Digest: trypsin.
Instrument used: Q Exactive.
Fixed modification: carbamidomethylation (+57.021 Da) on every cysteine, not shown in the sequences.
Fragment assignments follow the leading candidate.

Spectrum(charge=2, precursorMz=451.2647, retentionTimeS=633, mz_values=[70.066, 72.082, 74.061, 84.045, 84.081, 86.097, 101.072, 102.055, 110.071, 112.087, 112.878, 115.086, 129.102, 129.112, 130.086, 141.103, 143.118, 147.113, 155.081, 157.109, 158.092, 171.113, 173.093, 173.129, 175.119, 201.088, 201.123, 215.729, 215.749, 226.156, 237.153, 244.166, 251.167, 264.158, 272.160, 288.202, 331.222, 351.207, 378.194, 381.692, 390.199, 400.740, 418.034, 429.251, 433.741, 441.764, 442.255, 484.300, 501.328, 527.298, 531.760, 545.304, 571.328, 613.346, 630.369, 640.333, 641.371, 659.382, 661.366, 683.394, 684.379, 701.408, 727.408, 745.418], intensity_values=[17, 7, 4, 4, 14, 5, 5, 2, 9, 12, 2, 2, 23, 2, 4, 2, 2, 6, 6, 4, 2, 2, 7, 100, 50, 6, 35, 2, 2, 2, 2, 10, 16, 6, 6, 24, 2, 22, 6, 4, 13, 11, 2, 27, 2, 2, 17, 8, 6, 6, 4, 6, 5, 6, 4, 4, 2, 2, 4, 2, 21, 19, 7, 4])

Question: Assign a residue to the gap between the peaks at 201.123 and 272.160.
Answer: The gap comes to 71.037. The residue that fits is alanine (A), residue mass 71.037.

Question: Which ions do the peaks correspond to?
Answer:
- 72.082: immonium V
- 74.061: a1
- 84.045: immonium E-18
- 102.055: immonium E
- 112.087: immonium R-17
- 129.112: immonium R
- 143.118: int VA-28
- 157.109: y1-18
- 158.092: y1-17
- 171.113: int VA
- 173.093: int AE-28
- 173.129: a2
- 175.119: y1
- 201.088: int AE
- 201.123: b2
- 244.166: a3
- 251.167: y4^2
- 272.160: b3
- 331.222: y2
- 351.207: y6^2
- 400.740: y7^2
- 442.255: precursor-18^2
- 484.300: y4-17
- 501.328: y4
- 613.346: y5-17
- 630.369: y5
- 683.394: y6-18
- 684.379: y6-17
- 701.408: y6
- 727.408: b7

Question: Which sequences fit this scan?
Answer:
1) TVAEAVRR (confidence 99%)

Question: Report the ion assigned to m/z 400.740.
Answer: Ion y7^2 is the peak at m/z 400.740: the last 7 residues (VAEAVRR), charge 2+.